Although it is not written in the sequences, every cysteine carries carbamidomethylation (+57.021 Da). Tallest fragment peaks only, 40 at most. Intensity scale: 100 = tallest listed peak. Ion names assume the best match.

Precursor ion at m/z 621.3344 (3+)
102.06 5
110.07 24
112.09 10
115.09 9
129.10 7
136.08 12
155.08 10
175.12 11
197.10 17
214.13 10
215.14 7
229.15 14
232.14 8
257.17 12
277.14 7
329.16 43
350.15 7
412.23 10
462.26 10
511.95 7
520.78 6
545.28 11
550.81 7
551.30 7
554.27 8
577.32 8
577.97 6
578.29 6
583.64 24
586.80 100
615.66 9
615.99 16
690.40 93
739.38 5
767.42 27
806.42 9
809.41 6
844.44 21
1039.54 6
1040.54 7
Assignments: 110.07 (imm(H)), 112.09 (imm(R-17)), 155.08 (int. PG), 197.10 (b2-17), 214.13 (b2), 229.15 (y2), 329.16 (b3), 350.15 (int. PHD), 412.23 (b8^2+), 462.26 (int. PAHR), 511.95 (y14^3+), 554.27 (b6), 578.29 (b11-17^2+), 586.80 (b11^2+), 615.66 (precursor-17^3+), 615.99 (precursor-17^3+ iso1), 690.40 (y6), 739.38 (b14^2+), 767.42 (y14^2+), 1039.54 (y9), 1040.54 (b10-17)
ID: GRDPGALRPHDPAHRPL, probability 0.90
Modified residues: none
Formula: C80H128N30O22
Error: -0.3 ppm
Precursor neutral mass: 1860.981 Da
Specificity: one end was not made by the enzyme
Stretches of unproven order: G1-R2, P4-A6, L7-R8, P9-D11, P12-H14, P16-L17

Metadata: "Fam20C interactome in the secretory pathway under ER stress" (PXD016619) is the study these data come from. The sample comes from Homo sapiens. Conditions of this sample: strain: HepG2; material: cells; genotype: FLAG-tagged Fam20C overexpression; extract: anti-FLAG immunoprecipitation, in-gel digest. Protease: trypsin. Fragment spectra were generated by HCD and measured on Q Exactive.